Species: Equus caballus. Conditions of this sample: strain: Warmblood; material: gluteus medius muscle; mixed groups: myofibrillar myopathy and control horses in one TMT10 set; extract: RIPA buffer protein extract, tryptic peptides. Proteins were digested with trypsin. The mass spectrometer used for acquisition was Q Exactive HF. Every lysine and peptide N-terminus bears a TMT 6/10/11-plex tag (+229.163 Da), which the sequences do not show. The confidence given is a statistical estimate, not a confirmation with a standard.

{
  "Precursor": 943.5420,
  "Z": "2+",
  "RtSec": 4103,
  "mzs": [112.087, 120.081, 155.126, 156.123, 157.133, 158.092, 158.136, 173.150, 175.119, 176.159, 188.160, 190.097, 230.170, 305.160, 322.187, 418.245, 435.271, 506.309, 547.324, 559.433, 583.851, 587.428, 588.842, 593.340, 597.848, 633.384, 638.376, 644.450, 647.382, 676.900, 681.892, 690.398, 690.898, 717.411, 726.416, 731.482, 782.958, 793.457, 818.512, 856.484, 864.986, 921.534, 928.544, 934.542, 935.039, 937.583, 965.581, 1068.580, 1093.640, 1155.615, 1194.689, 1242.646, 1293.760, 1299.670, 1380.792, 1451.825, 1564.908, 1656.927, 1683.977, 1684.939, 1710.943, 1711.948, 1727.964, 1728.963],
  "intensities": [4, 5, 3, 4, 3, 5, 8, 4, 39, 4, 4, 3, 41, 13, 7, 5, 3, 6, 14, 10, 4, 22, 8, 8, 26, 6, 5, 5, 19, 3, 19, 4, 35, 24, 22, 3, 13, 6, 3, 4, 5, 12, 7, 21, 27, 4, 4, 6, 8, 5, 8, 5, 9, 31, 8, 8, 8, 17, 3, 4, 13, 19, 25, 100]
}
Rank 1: KGSSFQTVSALFR
ID confidence: 99%
Elemental formula: C80[13C]8H142N20[15N]2O23 | Intensity explained: 67% | Cleavages seen: 12 of 12 | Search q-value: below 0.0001 | Order taken from the database: none
Peak identities:
y1	175.119
y2	322.187
y3	435.271
y4	506.309
y5	593.340
y7	793.457
y9	1068.580
y10	1155.615
y11	1242.646
y12	1299.670
b1	587.428
b2	644.450
b3	731.482
b4	818.512
b5	965.581
b6	1093.640
b6^2	547.324
b7	1194.689
b7^2	597.848
b8	1293.760
b8^2	647.382
b9	1380.792
b9^2	690.898
b10	1451.825
b10^2	726.416
b11	1564.908
b11^2	782.958
b12^2	856.484
y1-17	158.092
y2-17	305.160
y3-17	418.245
b7-18^2	588.842
b8-18^2	638.376
b9-18^2	681.892
b10-18^2	717.411
a1	559.433
a5	937.583
p-18^2	934.542
p-17^2	935.039
imm(R-17)	112.087
imm(F)	120.081
tag ion	230.170